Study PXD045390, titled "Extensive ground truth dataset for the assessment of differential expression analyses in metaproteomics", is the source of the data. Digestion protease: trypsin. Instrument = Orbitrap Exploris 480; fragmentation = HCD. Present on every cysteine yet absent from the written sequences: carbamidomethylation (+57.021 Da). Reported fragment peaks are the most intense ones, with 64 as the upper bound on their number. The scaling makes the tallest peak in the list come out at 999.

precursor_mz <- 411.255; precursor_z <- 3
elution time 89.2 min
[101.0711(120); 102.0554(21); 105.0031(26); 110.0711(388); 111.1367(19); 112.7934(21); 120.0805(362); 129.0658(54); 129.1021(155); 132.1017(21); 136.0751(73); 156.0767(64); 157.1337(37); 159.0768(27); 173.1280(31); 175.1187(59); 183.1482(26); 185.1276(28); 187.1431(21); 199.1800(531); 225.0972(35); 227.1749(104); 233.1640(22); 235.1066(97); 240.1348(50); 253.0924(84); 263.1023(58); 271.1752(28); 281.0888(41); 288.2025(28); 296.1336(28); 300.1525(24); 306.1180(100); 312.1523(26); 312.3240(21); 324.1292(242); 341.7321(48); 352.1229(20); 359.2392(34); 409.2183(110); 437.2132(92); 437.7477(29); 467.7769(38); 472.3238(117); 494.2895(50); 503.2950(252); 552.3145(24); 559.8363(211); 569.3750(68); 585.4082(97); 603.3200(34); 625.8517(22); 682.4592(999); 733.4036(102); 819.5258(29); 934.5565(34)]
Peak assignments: 132.1017 (y1 +L), 288.2025 (y2 +R), 472.3238 (y4 +AL), 585.4082 (y5 +L), 682.4592 (y6 +P), 341.7321 (y6(2+)), 819.5258 (y7 +H), 467.7769 (y8(2+) +D), 503.2950 (y9(2+) +A), 559.8363 (y10(2+) +L), 227.1749 (b2 +LL), 271.1752 (y2-NH3), 494.2895 (y9-H2O(2+)), 199.1800 (a2), 157.1337 (LA-CO internal), 185.1276 (LA internal), 225.0972 (DH-CO internal), 253.0924 (DH internal), 300.1525 (LAD internal), 324.1292 (ADH internal), 437.2132 (LADH internal), 110.0711 (Imm-H)
Likeliest peptide: LLADHPLALRL
Assignment confidence: confident
Chemical formula: C57H98N16O14 | Calculated monoisotopic mass: 1230.7448 Da | Matched intensity: 63% | Backbone bonds with an ion: 9 of 10 | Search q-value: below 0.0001 | Organism: Rhizobium johnstonii | Precursor neutral mass: 1230.743 Da | Residues the ladder does not order: A8-L9